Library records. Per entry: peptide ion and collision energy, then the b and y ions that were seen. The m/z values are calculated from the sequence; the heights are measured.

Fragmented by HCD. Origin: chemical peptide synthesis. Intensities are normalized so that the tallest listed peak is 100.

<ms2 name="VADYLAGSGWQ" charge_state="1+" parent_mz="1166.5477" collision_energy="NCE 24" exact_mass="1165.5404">
<m_z>147.08 171.11 286.14 333.16 390.18 449.20 477.21 534.23 562.29 605.27 633.32 690.35 718.35 777.38 834.40 881.42 996.44 1020.48 1067.48</m_z>
<intensity>5 1 3 9 5 6 10 91 24 100 45 28 30 39 38 9 7 64 1</intensity>
<ann>"y(1)" "b(2)" "b(3)" "y(2)" "y(3)" "b(4)" "y(4)" "y(5)" "b(5)" "y(6)" "b(6)" "b(7)" "y(7)" "b(8)" "b(9)" "y(8)" "y(9)" "b(10)" "y(10)"</ann>
</ms2>

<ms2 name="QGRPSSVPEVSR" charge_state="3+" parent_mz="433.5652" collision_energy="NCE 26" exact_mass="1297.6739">
<m_z>175.12 262.15 294.16 307.16 342.19 343.70 356.69 361.22 490.26 585.81 587.31 613.31 712.37</m_z>
<intensity>7 1 90 6 2 1 3 18 20 4 100 36 33</intensity>
<ann>"y(1)" "y(2)" "y(5)^2+" "b(6)^2+" "b(3)" "y(6)^2+" "b(7)^2+" "y(3)" "y(4)" "y(11)^2+" "y(5)" "b(6)" "b(7)"</ann>
</ms2>

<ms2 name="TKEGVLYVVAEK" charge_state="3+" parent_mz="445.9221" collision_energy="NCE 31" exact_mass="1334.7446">
<m_z>147.11 223.63 230.15 258.14 273.17 276.16 347.19 359.19 416.21 445.75 446.26 515.28 545.33 628.37 708.39 791.43 821.48 890.50</m_z>
<intensity>18 2 6 16 1 18 40 2 3 7 100 26 47 26 37 16 5 3</intensity>
<ann>"y(1)" "y(4)^2+" "b(2)" "b(5)^2+" "y(5)^2+" "y(2)" "y(3)" "b(3)" "b(4)" "b(8)^2+" "y(4)" "b(5)" "y(5)" "b(6)" "y(6)" "b(7)" "y(7)" "b(8)"</ann>
</ms2>

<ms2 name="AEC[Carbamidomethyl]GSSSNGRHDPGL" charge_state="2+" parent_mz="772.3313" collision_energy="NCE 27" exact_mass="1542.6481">
<m_z>286.18 361.12 401.20 629.75 672.29 678.27 706.78 736.81 1126.52 1183.55 1258.49</m_z>
<intensity>100 5 7 46 80 6 8 5 5 8 77</intensity>
<ann>"y(3)" "b(3)" "y(4)" "b(12)^2+" "y(13)^2+" "b(13)^2+" "b(14)^2+" "y(14)^2+" "y(11)" "y(12)" "b(12)"</ann>
</ms2>